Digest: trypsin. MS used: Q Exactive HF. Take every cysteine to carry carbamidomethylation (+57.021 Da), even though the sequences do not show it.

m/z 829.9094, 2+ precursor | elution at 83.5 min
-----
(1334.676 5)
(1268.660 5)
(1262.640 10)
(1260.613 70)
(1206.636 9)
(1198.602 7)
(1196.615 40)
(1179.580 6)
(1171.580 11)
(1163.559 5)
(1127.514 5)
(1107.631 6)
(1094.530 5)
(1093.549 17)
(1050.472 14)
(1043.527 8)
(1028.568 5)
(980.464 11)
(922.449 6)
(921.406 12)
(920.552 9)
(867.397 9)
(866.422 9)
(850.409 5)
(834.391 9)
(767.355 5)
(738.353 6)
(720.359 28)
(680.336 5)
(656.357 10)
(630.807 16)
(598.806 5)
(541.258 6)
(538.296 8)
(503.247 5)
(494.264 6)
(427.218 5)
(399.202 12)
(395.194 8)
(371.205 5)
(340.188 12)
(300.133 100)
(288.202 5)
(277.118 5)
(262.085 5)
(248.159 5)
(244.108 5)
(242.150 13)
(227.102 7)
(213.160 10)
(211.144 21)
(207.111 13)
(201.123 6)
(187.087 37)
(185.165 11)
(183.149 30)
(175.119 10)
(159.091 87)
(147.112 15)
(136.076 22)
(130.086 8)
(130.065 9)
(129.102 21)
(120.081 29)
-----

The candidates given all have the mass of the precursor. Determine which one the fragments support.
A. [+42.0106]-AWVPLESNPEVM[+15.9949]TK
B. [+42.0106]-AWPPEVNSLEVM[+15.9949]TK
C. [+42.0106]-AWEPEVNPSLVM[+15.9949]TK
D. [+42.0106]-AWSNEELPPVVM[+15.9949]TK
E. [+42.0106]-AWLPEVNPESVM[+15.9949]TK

Which one? A, [+42.0106]-AWVPLESNPEVM[+15.9949]TK.

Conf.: 0.99
Identified fragments:
ion	m/z
b2	300.133
immonium W	159.091
y11	1260.613
y11-CH4SO	1196.615
internal PL-CO	183.149
y6	720.359
internal PL	211.144
y1-H2O	129.102
y11 2+	630.807
y1	147.112
y9	1050.472
b3	399.202
internal PLE	340.188
y6-CH4SO	656.357
y7	834.391
y1-NH3	130.086
y3	395.194
internal PE	227.102
y4	494.264
internal PLESN	541.258
internal PLES	427.218
y11-CH4SO 2+	598.806
y2	248.159
y10	1163.559
a3	371.205
y12 2+	680.336